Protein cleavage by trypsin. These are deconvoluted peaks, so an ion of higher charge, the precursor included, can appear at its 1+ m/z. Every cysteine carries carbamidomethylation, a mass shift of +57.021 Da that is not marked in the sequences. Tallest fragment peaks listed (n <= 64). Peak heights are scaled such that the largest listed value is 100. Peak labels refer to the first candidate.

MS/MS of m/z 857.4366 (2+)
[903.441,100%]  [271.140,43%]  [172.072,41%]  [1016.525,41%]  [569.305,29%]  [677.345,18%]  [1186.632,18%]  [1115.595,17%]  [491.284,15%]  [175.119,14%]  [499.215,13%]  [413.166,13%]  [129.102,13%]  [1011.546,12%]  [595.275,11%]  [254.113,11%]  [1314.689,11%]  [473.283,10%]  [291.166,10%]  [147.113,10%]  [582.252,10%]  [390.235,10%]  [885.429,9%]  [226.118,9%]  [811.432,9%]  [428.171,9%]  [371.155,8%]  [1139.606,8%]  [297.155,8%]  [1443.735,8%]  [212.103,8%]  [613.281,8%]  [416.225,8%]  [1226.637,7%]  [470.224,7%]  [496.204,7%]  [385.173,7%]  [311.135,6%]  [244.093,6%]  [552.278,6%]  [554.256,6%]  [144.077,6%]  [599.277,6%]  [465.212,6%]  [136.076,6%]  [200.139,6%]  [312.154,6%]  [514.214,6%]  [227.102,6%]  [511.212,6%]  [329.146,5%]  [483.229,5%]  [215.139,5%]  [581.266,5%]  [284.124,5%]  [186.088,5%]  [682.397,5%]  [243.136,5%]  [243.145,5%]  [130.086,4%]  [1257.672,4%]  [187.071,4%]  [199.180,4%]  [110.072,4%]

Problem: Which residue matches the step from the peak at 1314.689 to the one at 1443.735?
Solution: The interval measures 129.046 and matches glutamate (E), residue mass 129.043.

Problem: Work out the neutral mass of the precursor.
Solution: M = (m/z − 1.00728) × 2 = 1712.859 Da.

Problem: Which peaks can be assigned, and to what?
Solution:
129.102,y(1)-H2O
130.086,y(1)-NH3
144.077,a(2)
147.113,y(1)
172.072,b(2)
187.071,internal EG
227.102,internal PE
243.145,a(3)
254.113,b(3)-NH3
271.140,b(3)
284.124,internal PEG
291.166,y(3)
329.146,internal EGAA
390.235,y(4)
413.166,internal PEGE
491.284,y(5)
511.212,b(6)-NH3
514.214,internal PEGET
581.266,b(7)-H2O
582.252,b(7)-NH3
599.277,b(7)
613.281,internal PEGETV
677.345,y(7)
811.432,b(9)
885.429,y(9)-H2O
903.441,y(9)
1016.525,y(10)
1115.595,y(11)
1186.632,y(12)
1257.672,y(13)
1314.689,y(14)
1443.735,y(15)

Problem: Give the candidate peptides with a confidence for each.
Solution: NGVEGAAVLPEGETVGSK
ID confidence: 99%
Also possible: none

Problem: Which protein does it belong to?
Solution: LOW QUALITY PROTEIN: U4/U6 small nuclear ribonucleoprotein Prp3 (LOC118278569, A0A9R0E647, Spodoptera frugiperda), residues 116 to 133 (not unique: other genes encoding it, 1).

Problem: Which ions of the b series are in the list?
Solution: b2, b3, b7 and b9.

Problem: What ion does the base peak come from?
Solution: The ion y(9) gives the peak at m/z 903.441; it corresponds to the last 9 residues (PEGETVGSK), charge 1+.

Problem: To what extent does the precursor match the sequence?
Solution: Error +0.3 ppm vs. calculated m/z 857.4363.